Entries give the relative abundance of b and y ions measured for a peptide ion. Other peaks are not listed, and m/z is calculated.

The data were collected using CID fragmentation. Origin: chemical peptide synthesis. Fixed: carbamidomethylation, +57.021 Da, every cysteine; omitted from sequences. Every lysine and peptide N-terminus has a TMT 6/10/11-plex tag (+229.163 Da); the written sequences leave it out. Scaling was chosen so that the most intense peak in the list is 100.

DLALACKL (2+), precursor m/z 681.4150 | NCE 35
345.20 72 b1
458.28 50 b2
489.36 21 y2
529.32 91 b3
615.87 64 b7^2+
642.40 76 b4
649.39 64 y3
713.44 43 b5
720.43 100 y4
833.51 76 y5
873.47 14 b6
904.55 70 y6
1017.63 59 y7

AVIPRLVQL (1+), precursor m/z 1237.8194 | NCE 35
400.28 40 b2
513.36 100 b3
610.41 2 b4
628.41 2 y5
725.47 57 y6
766.51 32 b5
838.55 15 y7
879.60 11 b6
937.62 17 y8
978.67 28 b7
1106.72 97 b8

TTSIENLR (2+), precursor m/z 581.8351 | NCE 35
175.12 15 y1
288.20 5 y2
331.22 14 b1
402.25 59 y3
432.27 9 b2
519.30 27 b3
531.29 8 y4
632.38 42 b4
644.37 9 y5
731.40 22 y6
761.42 100 b5
832.45 44 y7
875.47 66 b6
988.55 33 b7

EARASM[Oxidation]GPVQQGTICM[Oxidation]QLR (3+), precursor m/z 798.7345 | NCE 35
636.83 33 b10^2+
700.86 67 b11^2+
779.90 100 b13^2+
836.41 33 y6
994.48 33 y8

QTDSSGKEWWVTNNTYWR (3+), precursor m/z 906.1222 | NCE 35
313.16 1 y4^2+
358.23 8 b1
361.20 2 y2
427.20 2 y6^2+
459.28 5 b2
477.73 2 y7^2+
524.26 2 y3
527.26 1 y8^2+
574.30 52 b3
581.83 11 b7^2+
625.31 6 y4
646.35 35 b8^2+
661.34 4 b4
713.34 2 y10^2+
739.35 38 y5
748.37 8 b5
777.86 2 y11^2+
805.39 10 b6
832.43 44 b10^2+
853.40 13 y6
881.96 36 b11^2+
932.49 6 b12^2+
954.44 28 y7
956.49 4 y12^2+
985.00 10 y13^2+
989.51 9 b13^2+
1028.52 7 y14^2+
1046.53 10 b14^2+
1053.51 22 y8
1072.03 100 y15^2+
1097.05 8 b15^2+
1129.55 9 y16^2+
1162.65 4 b7
1178.58 9 b16^2+
1180.07 34 y17^2+
1239.59 21 y9
1271.62 28 b17^2+
1291.69 4 b8
1425.67 13 y10
1477.77 1 b9
1554.71 4 y11

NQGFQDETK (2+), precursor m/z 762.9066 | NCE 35
344.21 18 b1
361.20 6 y4^2+
376.28 23 y1
472.27 17 b2
477.32 33 y2
527.27 1 y7^2+
529.29 12 b3
606.37 88 y3
676.36 21 b4
721.39 21 y4
804.42 16 b5
849.45 13 y5
919.45 100 b6
996.52 10 y6
1048.49 27 b7
1053.54 31 y7
1149.54 10 b8
1181.60 8 y8

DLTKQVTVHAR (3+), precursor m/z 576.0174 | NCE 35
175.12 15 y1
246.16 5 y2
345.20 35 b1
383.21 8 y3
458.28 10 b2
458.80 30 b4^2+
482.28 11 y4
522.83 78 b5^2+
559.33 20 b3
583.33 19 y5
584.36 13 y8^2+
622.88 77 b7^2+
634.89 26 y9^2+
672.42 88 b8^2+
682.40 21 y6
691.43 100 y10^2+
740.95 53 b9^2+
776.47 71 b10^2+
810.46 12 y7
916.59 1 b4
1143.71 1 b6
1343.83 3 b8

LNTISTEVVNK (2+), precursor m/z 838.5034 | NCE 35
343.25 19 b1
376.28 23 y1
457.30 25 b2
490.32 43 y2
558.34 47 b3
559.83 10 y8^2+
589.39 40 y3
671.43 47 b4
688.46 39 y4
758.46 24 b5
817.50 19 y5
859.51 10 b6
918.55 28 y6
988.55 54 b7
1005.58 100 y7
1087.62 44 b8
1118.66 32 y8
1186.69 36 b9
1219.71 19 y9
1300.73 17 b10
1333.75 36 y10

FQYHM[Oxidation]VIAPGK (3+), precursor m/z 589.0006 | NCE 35
265.68 2 y3^2+
301.20 1 y4^2+
376.28 7 y1
377.24 2 b1
403.21 12 b4^2+
433.30 5 y2
476.73 41 b5^2+
480.79 3 y7^2+
505.30 1 b2
526.27 75 b6^2+
530.35 95 y3
549.32 2 y8^2+
582.81 3 b7^2+
601.39 42 y4
618.33 100 b8^2+
666.85 1 b9^2+
668.36 5 b3
694.88 3 y10^2+
714.47 20 y5
805.42 20 b4
813.54 7 y6

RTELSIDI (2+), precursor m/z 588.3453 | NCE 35
247.13 1 y2
408.74 4 b5^2+
465.28 6 b6^2+
487.32 3 b2
522.80 100 b7^2+
560.33 2 y5
616.36 1 b3
816.48 2 b5
929.56 2 b6